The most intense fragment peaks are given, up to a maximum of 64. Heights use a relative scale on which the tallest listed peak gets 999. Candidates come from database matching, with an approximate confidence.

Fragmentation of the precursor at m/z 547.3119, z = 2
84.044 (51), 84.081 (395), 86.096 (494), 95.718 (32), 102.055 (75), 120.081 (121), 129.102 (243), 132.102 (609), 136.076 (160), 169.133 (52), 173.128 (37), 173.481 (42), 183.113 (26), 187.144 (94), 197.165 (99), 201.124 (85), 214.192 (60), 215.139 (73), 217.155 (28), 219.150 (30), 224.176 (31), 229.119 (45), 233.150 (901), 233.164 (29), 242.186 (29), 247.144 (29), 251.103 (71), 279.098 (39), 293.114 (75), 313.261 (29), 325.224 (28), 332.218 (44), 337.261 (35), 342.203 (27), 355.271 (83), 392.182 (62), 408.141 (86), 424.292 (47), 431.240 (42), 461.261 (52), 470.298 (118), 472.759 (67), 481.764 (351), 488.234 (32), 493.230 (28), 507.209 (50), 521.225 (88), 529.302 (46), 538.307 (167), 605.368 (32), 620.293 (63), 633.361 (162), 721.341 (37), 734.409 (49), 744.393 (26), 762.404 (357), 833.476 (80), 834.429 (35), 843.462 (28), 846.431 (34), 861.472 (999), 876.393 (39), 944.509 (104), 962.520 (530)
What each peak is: y1 +L at 132.102, y2 +T at 233.150, y3 +V at 332.218, y4 +E at 461.261, b2 +KI at 242.186, b3 +L at 355.271, b4 +D at 470.298, b5 +Y at 633.361, b6 +E at 762.404, b7 +V at 861.472, b7²⁺ at 431.240, b8 +T at 962.520, b8²⁺ at 481.764, y2-H2O at 215.139, y6-H2O at 721.341, y7-H2O at 834.429, b2-H2O at 224.176, b3-H2O at 337.261, b6-H2O at 744.393, b7-H2O at 843.462, b8-H2O at 944.509, b8-H2O²⁺ at 472.759, a2 at 214.192, a5 at 605.368, a6 at 734.409, a7 at 833.476, prec-H2O²⁺ at 538.307, internal VT-CO at 173.128, internal VT-H2O at 183.113, internal VT at 201.124, internal LD at 229.119, internal DY-CO at 251.103, internal DY at 279.098, internal YE at 293.114, internal ILD at 342.203, internal LDY at 392.182, internal DYE at 408.141, internal YEVT at 493.230, internal DYEV at 507.209, internal LDYE at 521.225, immonium E-H2O at 84.044, immonium K-NH3 at 84.081, immonium L/I at 86.096, immonium E at 102.055, immonium Y at 136.076
Ranking:
1. KILDYEVTL, probability 0.99
Modified residues: none | Error: +2.3 ppm | Backbone bonds with an ion: 7 of 8 | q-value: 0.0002 | Protein: Interleukin-6 receptor subunit beta (IL6ST, P40189) | Residues: 362-370 | Residues whose order the peaks leave open: K1-I2

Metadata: Organism(s): Homo sapiens. Recorded for this sample: run type: fraction series; strain: SK-N-MC expressing HLA-A*02:01; material: cells; health: Ewing sarcoma; treatment: interferon gamma; dose: 100 IU/mL; time: 24 h; extract: HLA class I peptides (bb7.2 immunoprecipitation); fraction: 4. The experiment did not involve protease digestion of the sample. Spectra from Orbitrap Fusion, fragmentation method HCD.